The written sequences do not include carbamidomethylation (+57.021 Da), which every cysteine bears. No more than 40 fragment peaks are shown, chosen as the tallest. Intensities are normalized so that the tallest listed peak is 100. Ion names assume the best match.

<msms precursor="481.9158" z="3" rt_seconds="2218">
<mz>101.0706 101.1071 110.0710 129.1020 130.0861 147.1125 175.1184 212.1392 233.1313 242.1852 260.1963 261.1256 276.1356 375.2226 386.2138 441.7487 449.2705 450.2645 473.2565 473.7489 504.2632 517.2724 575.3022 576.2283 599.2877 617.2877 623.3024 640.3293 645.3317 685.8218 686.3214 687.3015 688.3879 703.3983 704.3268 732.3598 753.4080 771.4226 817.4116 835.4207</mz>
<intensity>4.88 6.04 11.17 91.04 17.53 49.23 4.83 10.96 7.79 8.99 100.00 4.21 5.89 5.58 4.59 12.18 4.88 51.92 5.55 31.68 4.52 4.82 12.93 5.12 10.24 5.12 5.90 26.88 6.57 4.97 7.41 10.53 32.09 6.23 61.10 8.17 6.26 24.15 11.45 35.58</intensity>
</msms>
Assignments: 175.1184 is y1+ | 517.2724 is y4+ | 645.3317 is y5+ | 732.3598 is y6+ | 599.2877 is b5+ | 101.0706 is a1+
Best candidate: QRAENLSQNIDR
Estimated confidence: 90%
Next best: -
Monoisotopic mass: 1442.7226 Da | Intensity explained: 5% | Cleavages seen: 5 of 11 | Order not shown by the fragments: Q1-N5, N9-D11
Apparently also in the isolation window: KM(ox)LAEDLK, 2+, precursor 482.26. Ions: 147.1125 is y1+ | 260.1963 is y2+ | 276.1356 is b2+ | 375.2226 is y3+ | 504.2632 is y4+ | 575.3022 is y5+ | 688.3879 is y6+ | 704.3268 is b6+ | 817.4116 is b7+ | 835.4207 is y7+

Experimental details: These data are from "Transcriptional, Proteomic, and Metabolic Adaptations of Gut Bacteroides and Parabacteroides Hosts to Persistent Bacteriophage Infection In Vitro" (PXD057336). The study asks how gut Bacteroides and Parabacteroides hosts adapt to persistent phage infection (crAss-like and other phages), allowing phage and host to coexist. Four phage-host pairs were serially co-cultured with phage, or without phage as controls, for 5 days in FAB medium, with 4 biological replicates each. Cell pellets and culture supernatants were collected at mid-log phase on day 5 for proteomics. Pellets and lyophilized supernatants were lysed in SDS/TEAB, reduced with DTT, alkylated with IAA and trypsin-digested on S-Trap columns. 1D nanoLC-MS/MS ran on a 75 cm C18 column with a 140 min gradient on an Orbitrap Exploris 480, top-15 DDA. The peptides come from proteins digested with trypsin. The measurements used Orbitrap Exploris 480 as the mass spectrometer and HCD for fragmentation.